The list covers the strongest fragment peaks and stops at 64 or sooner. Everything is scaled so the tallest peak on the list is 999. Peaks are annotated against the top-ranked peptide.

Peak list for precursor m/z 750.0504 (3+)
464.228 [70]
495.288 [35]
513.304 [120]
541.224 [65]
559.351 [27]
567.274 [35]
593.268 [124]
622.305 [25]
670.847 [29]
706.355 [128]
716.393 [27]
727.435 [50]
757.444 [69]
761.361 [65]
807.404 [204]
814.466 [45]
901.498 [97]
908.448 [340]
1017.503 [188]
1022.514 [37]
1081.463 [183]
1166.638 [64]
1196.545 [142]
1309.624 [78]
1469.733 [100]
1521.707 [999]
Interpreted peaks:
464.228 y4
593.268 y5
670.847 b12²⁺
706.355 y6
727.435 b7
761.361 y13²⁺
807.404 y7
908.448 y8
1017.503 y18²⁺
1166.638 b11
1196.545 y10
1309.624 y11
1521.707 y13
Best hit: TIAAEKLPDLNC[Propionamide]TTIESAMR (highly likely)
Chemical formula: C94H162N26O33S2
Monoisotopic mass: 2247.1239 Da
Precursor error: +2.4 ppm
Explained intensity: 74%
Backbone bonds with an ion: 10 of 19
Order taken from the database: T1-I2, A3-L7, P8-D9, S17-R20

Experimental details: Species of origin: Arabidopsis thaliana. Conditions of this sample: material: rosette leaf, StrepTactin affinity eluate. The protein sample was treated with trypsin for digestion. Instrument = Q Exactive.